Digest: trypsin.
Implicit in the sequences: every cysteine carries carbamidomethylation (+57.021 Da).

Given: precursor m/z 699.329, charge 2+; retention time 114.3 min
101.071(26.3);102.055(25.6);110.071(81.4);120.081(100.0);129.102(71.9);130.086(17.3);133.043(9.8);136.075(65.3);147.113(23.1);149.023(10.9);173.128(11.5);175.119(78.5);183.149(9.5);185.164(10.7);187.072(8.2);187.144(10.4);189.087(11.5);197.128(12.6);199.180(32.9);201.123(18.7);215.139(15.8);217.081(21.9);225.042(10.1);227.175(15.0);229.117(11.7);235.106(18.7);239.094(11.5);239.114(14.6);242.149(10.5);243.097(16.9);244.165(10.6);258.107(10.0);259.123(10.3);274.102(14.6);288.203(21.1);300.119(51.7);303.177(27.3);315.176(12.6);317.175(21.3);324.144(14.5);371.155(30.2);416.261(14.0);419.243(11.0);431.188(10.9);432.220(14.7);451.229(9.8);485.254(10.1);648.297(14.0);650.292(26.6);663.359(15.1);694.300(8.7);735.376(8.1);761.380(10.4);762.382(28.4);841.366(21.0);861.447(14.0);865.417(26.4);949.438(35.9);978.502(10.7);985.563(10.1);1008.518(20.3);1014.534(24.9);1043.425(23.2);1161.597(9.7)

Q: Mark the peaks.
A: 175.119 y1+ +R, 288.203 y2+ +I, 419.243 y3+ +M, 694.300 y5+ +CD, 841.366 y6+ +F, 1043.425 y8+ +SD, 227.175 b2+ +IL, 199.180 a2+, 101.071 imm. Q, 120.081 imm. F, 133.043 imm. C(cam)

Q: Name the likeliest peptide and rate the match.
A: ILQSDFCDMIR (confidence 0.99)

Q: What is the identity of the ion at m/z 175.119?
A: m/z 175.119, ion y1+, the last residue (R), charge 1+.

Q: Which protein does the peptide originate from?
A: Lin-7-like proteins (C4QC83), residues 38 to 48; it is shared, with other genes numbering 1.